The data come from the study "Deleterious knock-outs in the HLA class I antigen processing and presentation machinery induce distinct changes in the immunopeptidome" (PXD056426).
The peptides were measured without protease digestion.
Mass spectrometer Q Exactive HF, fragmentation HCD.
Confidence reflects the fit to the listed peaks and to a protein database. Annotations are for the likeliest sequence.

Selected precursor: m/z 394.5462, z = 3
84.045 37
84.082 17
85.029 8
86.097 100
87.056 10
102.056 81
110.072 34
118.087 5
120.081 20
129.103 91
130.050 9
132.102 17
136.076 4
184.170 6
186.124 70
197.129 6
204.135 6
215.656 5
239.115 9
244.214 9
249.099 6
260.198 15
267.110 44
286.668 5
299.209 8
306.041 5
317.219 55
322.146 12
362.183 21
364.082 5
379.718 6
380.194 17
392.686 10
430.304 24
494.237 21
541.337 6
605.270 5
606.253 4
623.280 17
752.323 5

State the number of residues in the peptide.
Length: 10 residues.

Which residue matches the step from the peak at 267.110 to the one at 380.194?
The separation is 113.084, consistent with leucine or isoleucine (L/I) at residue mass 113.084.

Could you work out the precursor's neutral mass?
That works out to 1180.617 Da: (m/z − 1.00728) × 3.

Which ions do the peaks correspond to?
86.097 L/I immonium; 102.056 E immonium; 186.124 internal GK; 317.219 y(3); 267.110 b(2); 84.045 E-H2O immonium; 110.072 H immonium; 430.304 y(4); 362.183 b(3)-H2O; 494.237 b(4); 623.280 b(5); 84.082 K-NH3 immonium; 380.194 b(3); 132.102 y(1); 260.198 y(2); 87.056 N immonium; 239.115 a(2); 299.209 y(3)-H2O; 541.337 y(5)-H2O; 249.099 b(2)-H2O; 605.270 b(5)-H2O; 752.323 b(6); 215.656 y(4)(2+); 606.253 b(5)-NH3

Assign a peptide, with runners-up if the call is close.
HELNEEIGKL
Assignment confidence: firm, 99%
Other possibilities: nothing close

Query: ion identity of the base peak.
m/z 86.097, ion L/I immonium, the immonium ion of leucine or isoleucine.

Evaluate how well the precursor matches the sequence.
Calculation gives m/z 394.5435, hence an error of +6.7 ppm.